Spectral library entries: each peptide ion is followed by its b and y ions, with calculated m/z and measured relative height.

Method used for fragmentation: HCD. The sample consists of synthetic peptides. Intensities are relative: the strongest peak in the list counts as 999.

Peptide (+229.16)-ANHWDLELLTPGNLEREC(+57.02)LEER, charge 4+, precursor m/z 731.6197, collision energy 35
'175.119','160' "y1"
'276.658','90' "b3^2"
'301.207','30' "b1"
'304.162','180' "y2"
'369.698','90' "b4^2"
'415.250','170' "b2"
'427.211','999' "b5^2"
'433.204','10' "y3"
'483.753','260' "b6^2"
'496.235','30' "y7^2"
'501.240','30' "y12^3"
'548.275','539' "b7^2"
'552.309','440' "b3"
'604.817','140' "b8^2"
'674.320','10' "y10^2"
'702.830','60' "y11^2"
'706.319','30' "y5"
'738.388','30' "b4"
'751.357','390' "y12^2"
'801.881','230' "y13^2"
'835.361','20' "y6"
'853.415','80' "b5"
'858.423','290' "y14^2"
'914.965','210' "y15^2"
'966.500','30' "b6"
'979.486','150' "y16^2"
'1036.028','110' "y17^2"
'1093.542','120' "y18^2"
'1095.542','70' "b7"
'1186.581','10' "y19^2"
'1208.626','20' "b8"

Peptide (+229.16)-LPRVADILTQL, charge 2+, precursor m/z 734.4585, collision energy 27
'260.160','170' "y2"
'343.254','230' "b1"
'361.208','180' "y3"
'383.760','20' "b5^2"
'441.274','430' "b6^2"
'474.292','40' "y4"
'497.816','80' "b7^2"
'554.358','160' "b8^2"
'587.376','50' "y5"
'604.882','310' "b9^2"
'668.911','999' "b10^2"
'766.514','20' "b5"
'881.541','60' "b6"
'994.625','50' "b7"
'1107.709','110' "b8"
'1125.663','120' "y10"
'1208.756','90' "b9"

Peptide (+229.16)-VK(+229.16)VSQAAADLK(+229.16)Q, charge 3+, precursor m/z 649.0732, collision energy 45
'147.076','200' "y1"
'329.239','529' "b1"
'343.752','509' "b2^2"
'393.286','290' "b3^2"
'436.802','509' "b4^2"
'500.831','999' "b5^2"
'504.334','549' "y2"
'536.350','659' "b6^2"
'571.869','350' "b7^2"
'607.387','140' "b8^2"
'617.418','649' "y3"
'664.901','579' "b9^2"
'686.497','270' "b2"
'732.445','220' "y4"
'785.565','120' "b3"
'803.482','190' "y5"
'872.597','90' "b4"
'874.520','170' "y6"
'945.557','120' "y7"
'1000.656','100' "b5"
'1071.693','80' "b6"
'1142.730','50' "b7"
'1160.647','80' "y9"
'1213.767','40' "b8"
'1328.794','130' "b9"
'1441.878','20' "b10"

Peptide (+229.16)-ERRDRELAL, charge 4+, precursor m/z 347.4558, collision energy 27
'132.102','307' "y1"
'203.139','51' "y2"
'262.819','102' "b4^3"
'314.853','307' "b5^3"
'336.211','128' "b3^2"
'343.537','102' "y8^3"
'357.867','563' "b6^3"
'359.213','102' "b1"
'393.725','51' "b4^2"
'395.561','589' "b7^3"
'419.240','999' "b8^3"
'592.839','26' "b7^2"
'601.367','51' "y5"

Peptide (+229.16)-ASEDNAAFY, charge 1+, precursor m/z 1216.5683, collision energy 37
'301.207','300' "b1"
'329.150','10' "y2"
'388.239','180' "b2"
'517.282','210' "b3"
'632.309','999' "b4"
'746.352','859' "b5"
'817.389','529' "b6"
'888.426','250' "b7"
'1035.495','30' "b8"

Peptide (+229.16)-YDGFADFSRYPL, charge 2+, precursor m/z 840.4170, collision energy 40
'229.155','859' "y2"
'392.218','130' "y3"
'393.234','290' "b1"
'508.260','819' "b2"
'548.319','80' "y4"
'565.282','300' "b3"
'635.351','60' "y5"
'644.812','260' "b9^2"
'712.350','460' "b4"
'726.343','20' "b10^2"
'782.420','699' "y6"
'783.387','320' "b5"
'898.414','999' "b6"
'968.484','30' "y8"
'1045.483','110' "b7"
'1132.515','100' "b8"
'1172.573','410' "y10"
'1287.600','80' "y11"
'1288.616','30' "b9"